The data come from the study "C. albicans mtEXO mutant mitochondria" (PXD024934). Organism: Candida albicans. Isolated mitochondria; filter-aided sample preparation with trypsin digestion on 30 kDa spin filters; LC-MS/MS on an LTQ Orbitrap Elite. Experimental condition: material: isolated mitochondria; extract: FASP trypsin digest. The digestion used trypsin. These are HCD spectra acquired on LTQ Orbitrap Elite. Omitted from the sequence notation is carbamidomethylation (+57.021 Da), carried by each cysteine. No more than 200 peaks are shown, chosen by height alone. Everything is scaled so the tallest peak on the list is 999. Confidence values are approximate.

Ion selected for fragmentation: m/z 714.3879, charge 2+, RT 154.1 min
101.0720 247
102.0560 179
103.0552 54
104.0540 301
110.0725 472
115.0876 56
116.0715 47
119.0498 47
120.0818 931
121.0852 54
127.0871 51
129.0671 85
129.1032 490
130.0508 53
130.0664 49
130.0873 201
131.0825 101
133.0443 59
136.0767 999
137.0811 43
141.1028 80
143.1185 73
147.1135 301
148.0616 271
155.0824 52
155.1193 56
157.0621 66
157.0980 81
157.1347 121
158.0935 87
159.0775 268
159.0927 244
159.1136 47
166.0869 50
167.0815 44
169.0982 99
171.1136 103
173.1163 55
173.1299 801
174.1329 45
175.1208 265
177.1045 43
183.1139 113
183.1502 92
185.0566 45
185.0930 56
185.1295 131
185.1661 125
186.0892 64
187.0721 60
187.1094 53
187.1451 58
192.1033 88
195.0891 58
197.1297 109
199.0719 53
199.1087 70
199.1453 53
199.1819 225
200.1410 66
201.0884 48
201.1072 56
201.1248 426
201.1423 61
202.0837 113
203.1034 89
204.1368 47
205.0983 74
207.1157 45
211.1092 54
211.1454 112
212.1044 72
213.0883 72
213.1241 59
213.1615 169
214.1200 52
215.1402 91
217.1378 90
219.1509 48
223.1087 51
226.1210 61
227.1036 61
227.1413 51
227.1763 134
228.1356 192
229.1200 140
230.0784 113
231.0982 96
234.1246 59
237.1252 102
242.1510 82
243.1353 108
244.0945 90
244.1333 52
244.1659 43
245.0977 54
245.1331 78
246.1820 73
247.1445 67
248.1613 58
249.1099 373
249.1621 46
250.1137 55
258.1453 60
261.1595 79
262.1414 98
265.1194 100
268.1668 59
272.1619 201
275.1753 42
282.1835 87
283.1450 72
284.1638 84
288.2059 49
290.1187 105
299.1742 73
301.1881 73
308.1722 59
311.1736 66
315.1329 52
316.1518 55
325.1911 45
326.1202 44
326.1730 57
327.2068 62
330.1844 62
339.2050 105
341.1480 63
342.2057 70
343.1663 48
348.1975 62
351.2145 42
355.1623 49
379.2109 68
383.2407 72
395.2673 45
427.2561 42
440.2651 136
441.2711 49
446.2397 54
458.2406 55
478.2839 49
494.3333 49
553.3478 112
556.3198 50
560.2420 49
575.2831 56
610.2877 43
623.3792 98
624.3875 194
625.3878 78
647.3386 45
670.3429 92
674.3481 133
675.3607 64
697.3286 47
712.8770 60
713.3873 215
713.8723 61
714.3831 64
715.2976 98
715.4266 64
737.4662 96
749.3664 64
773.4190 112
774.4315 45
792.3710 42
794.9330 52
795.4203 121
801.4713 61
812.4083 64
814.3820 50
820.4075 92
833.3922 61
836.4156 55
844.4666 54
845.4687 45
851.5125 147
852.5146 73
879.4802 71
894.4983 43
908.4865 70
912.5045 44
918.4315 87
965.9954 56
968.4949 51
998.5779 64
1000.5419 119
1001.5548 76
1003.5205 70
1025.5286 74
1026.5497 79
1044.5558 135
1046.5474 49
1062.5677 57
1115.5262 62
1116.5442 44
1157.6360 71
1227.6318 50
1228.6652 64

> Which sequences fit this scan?
SLDNFNLALGHVK
Match confidence: secure, 99%

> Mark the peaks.
imm. H at 110.0725, imm. F at 120.0818, imm. F M+1 at 121.0852, y1-H2O at 129.1032, y1-NH3 at 130.0873, y1 at 147.1135, a2 at 173.1299, a2 M+1 at 174.1329, b2-H2O at 183.1139, b2 at 201.1248, internal-ALG at 242.1510, y2 at 246.1820, internal-NLA at 299.1742, internal-LGH at 308.1722, b3 at 316.1518, internal-ALGH at 379.2109, y3 at 383.2407, y4 at 440.2651, y4 M+1 at 441.2711, internal-FNLA at 446.2397, y5 at 553.3478, b5-NH3 at 560.2420, y6 at 624.3875, y6 M+1 at 625.3878, precursor(2+) at 714.3831, y7 at 737.4662, y8 at 851.5125, y8 M+1 at 852.5146, y9 at 998.5779, y11 at 1227.6318